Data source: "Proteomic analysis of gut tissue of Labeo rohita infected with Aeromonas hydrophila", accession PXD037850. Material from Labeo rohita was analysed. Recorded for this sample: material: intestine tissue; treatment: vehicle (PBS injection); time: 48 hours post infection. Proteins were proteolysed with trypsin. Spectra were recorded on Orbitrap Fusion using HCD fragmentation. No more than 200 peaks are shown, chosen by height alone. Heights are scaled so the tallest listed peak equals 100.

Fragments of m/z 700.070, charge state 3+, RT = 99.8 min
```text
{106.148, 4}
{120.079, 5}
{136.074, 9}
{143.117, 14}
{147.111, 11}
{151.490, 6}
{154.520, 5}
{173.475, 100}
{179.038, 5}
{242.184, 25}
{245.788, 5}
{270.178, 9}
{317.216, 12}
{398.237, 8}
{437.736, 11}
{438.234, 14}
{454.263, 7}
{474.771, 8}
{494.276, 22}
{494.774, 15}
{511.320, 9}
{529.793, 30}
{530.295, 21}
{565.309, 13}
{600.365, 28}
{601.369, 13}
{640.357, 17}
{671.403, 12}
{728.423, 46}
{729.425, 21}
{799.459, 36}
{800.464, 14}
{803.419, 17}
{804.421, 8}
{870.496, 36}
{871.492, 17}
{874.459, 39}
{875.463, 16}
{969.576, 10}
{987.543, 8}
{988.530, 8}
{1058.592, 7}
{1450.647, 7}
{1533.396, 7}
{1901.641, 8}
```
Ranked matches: {"(+57.02)-LVQIEYALAAVAAGAPSVGIK": "60%"}
Ion assignments:
* 136.074 = imm. Y
* 143.117 = a1
* 147.111 = y1
* 242.184 = a2
* 270.178 = b2
* 317.216 = y3
* 398.237 = b3
* 454.263 = internal PSVGI
* 511.320 = b4
* 600.365 = y6
* 601.369 = y6 isotope
* 640.357 = b5
* 671.403 = y7
* 728.423 = y8
* 729.425 = y8 isotope
* 799.459 = y9
* 800.464 = y9 isotope
* 803.419 = b6
* 804.421 = b6 isotope
* 870.496 = y10
* 871.492 = y10 isotope
* 874.459 = b7
* 875.463 = b7 isotope
* 987.543 = b8